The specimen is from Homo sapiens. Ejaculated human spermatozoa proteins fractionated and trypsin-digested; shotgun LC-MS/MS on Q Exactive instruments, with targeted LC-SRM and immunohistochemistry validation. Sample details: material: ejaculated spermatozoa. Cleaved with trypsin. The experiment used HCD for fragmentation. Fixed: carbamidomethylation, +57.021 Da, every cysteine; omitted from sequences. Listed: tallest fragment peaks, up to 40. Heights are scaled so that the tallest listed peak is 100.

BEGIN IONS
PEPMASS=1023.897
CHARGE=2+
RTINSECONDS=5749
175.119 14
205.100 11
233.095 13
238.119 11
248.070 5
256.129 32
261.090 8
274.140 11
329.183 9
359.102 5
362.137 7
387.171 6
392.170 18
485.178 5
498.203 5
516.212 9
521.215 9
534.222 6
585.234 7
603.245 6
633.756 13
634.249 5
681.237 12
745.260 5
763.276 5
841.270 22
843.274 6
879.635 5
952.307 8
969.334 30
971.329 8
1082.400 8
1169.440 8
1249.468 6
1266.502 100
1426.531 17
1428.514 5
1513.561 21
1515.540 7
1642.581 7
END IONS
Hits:
  ATTMESCPSLQCCEGCR | 0.99
Share of listed intensity explained: 83%
Protein: Protein FAM24A (FAM24A, A6NFZ4)
Species: Homo sapiens
Precursor neutral mass: 2045.779 Da
Stretches of unproven order: A1-T3, M4-E5, S9-L10, G15-C16
Ions assigned:
1266.502	y10
256.129	b3-H2O
969.334	y7
841.270	y6
1513.561	y12
392.170	y3
1426.531	y11
175.119	y1
233.095	int. TM
633.756	y10(2+)
681.237	y5
205.100	int. TM-CO
274.140	b3
516.212	b5-H2O
329.183	int. SLQ
521.215	y4
1169.440	y9
261.090	int. ME
952.307	y7-NH3
362.137	int. TME
585.234	y9(2+)
603.245	b6-H2O
387.171	b4-H2O
534.222	b5
1249.468	y10-NH3
248.070	int. SC
763.276	b7-H2O